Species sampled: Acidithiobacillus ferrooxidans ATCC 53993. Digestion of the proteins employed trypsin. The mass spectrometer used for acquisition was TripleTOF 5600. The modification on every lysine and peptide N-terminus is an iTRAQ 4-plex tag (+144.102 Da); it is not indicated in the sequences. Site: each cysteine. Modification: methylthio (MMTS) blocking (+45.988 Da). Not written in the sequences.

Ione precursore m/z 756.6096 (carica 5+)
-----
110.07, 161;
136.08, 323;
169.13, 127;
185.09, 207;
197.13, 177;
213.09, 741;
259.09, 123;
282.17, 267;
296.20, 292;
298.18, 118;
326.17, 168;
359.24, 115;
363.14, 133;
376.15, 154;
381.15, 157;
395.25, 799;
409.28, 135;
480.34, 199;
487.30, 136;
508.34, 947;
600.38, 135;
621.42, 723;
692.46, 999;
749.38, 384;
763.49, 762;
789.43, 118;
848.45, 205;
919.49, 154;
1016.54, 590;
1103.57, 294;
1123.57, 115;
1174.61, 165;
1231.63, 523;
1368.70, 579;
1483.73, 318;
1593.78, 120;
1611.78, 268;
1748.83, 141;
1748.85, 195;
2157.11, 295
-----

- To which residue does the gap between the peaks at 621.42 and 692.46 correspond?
  The residue matching the gap of 71.04 is alanine (A), residue mass 71.04.

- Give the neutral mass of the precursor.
  It is 3778.012 Da, since (m/z − 1.00728) × 5 gives that value.

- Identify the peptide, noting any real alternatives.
  HLILAAIEEYPDIPVVLHQDHGASPAVCIQAIR, firm

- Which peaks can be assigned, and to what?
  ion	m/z
H immonium	110.07
Y immonium	136.08
int PV-CO	169.13
int SP	185.09
int PV	197.13
int PD	213.09
int EE	259.09
b1	282.17
int PVV	296.20
int PDI	326.17
y3	359.24
int YPD	376.15
int HQD	381.15
b2	395.25
int IPVV	409.28
a3	480.34
y4	487.30
b3	508.34
y5	600.38
b4	621.42
b5	692.46
y6	749.38
b6	763.49
y7	848.45
y8	919.49
y9	1016.54
y10	1103.57
y11	1174.61
y12	1231.63
y13	1368.70
y14	1483.73
y15-H2O	1593.78
y15	1611.78
y16	1748.83
y20	2157.11

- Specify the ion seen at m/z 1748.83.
  The annotation at m/z 1748.83 is y16, which stands for the last 16 residues (HQDHGASPAVCIQAIR), charge 1+.

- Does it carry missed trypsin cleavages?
  None.